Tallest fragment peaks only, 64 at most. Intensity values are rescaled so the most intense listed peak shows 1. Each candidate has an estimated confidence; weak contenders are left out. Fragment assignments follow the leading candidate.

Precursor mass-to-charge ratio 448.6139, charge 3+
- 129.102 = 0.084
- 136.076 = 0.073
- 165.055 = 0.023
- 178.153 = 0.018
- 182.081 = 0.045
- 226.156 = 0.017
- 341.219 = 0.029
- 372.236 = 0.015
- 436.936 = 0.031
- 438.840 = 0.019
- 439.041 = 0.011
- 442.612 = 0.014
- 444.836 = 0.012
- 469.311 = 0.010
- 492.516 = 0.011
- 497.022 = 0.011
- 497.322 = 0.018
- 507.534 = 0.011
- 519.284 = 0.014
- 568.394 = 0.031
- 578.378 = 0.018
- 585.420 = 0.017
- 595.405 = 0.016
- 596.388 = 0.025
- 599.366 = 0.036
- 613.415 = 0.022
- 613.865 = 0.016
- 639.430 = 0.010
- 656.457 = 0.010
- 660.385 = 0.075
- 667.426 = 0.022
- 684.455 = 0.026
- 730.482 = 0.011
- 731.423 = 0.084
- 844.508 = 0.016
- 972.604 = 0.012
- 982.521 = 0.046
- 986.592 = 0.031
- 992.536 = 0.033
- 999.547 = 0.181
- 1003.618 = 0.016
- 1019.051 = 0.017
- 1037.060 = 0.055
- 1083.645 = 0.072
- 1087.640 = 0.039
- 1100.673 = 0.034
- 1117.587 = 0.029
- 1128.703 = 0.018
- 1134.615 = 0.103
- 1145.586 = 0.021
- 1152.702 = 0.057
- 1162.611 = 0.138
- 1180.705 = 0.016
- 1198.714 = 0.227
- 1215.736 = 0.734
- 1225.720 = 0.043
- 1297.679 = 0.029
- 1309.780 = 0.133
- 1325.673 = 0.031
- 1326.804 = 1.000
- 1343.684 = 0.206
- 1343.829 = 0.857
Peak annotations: 341.219 = y3 +PPK, 497.322 = y4 +R, 660.385 = y5 +Y, 731.423 = y6 +A, 844.508 = y7 +L, 972.604 = y8 +K, 1128.703 = y9 +R, 1215.736 = y10 +S, 372.236 = b3 +KSR, 613.415 = b5 +KL, 684.455 = b6 +A, 1003.618 = b8 +YR, 1100.673 = b9 +P, 599.366 = b10++ +P, 129.102 = y1-H2O, 226.156 = y2-H2O, 1198.714 = y10-NH3, 595.405 = b5-H2O, 596.388 = b5-NH3, 667.426 = b6-NH3, 986.592 = b8-NH3, 1083.645 = b9-NH3, 1180.705 = b10-NH3, 585.420 = a5, 656.457 = a6, 442.612 = precursor-H2O+++, 1343.829 = precursor, 136.076 = immonium Y
Proposed peptide: KSRKLAYRPPK
Confidence in the match: high
Mods: none
Monoisotopic mass: 1342.8197 Da
Mass error: +0.1 ppm
Intensity explained: 52%
From protein: Cytochrome c1, heme protein, mitochondrial (CYC1, P08574)
Residues: 315-325
Taxon: Homo sapiens
Measured neutral mass: 1342.820 Da
Residues whose order the peaks leave open: none

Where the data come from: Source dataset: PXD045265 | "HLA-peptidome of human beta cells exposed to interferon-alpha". The analysed material came from Homo sapiens. Sample details: strain: ECN90 beta-cell line; material: pancreatic beta cells; treatment: interferon-alpha; fraction: even HPLC fractions pool. Which protease was used? None; the peptides were measured undigested. Spectra were acquired on Q Exactive HF.